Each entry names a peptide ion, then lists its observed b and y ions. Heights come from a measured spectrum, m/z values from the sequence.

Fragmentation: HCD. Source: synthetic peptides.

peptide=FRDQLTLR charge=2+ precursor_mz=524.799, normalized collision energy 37
175.119	100	y1
288.203	11	y2
304.177	17	b2
381.201	11	b6++
389.251	19	y3
419.204	31	b3
451.264	11	y7++
502.335	19	y4
547.262	22	b4
630.393	47	y5
660.346	22	b5
745.420	78	y6
761.394	33	b6
874.478	17	b7

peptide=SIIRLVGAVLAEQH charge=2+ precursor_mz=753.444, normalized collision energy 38
156.077	100	y1
201.123	5	b2
284.135	6	y2
405.763	4	b8++
413.178	5	y3
455.298	3	b9++
470.309	7	b4
484.215	7	y4
511.840	2	b10++
583.393	2	b5
597.299	3	y5
682.461	3	b6
739.482	3	b7
810.520	18	b8
824.426	2	y8
909.588	32	b9
1022.672	13	b10
1093.709	11	b11
1222.752	27	b12
1350.810	12	b13

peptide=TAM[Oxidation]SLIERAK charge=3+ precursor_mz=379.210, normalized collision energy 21
147.113	2	y1
173.092	18	b2
308.692	3	y5++
365.235	2	y6++
374.251	3	y3
407.159	1	b4
408.751	16	y7++
482.268	100	y8++
503.294	14	y4
517.787	55	y9++
520.244	2	b5
616.378	11	y5
729.462	3	y6
816.494	5	y7

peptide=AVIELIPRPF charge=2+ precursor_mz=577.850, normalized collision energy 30
166.086	14	y1
171.113	28	b2
263.139	5	y2
284.197	18	b3
413.239	27	b4
419.240	3	y3
492.797	2	y8++
516.293	100	y4
526.324	18	b5
629.377	40	y5
639.408	2	b6
742.461	56	y6
871.504	49	y7
892.561	2	b8
984.588	22	y8

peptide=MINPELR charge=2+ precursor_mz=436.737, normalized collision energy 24
175.119	2	y1
245.132	27	b2
257.653	5	y4++
288.203	8	y2
314.674	6	y5++
359.175	11	b3
371.216	1	y6++
417.246	1	y3
514.298	52	y4
628.341	100	y5
741.425	13	y6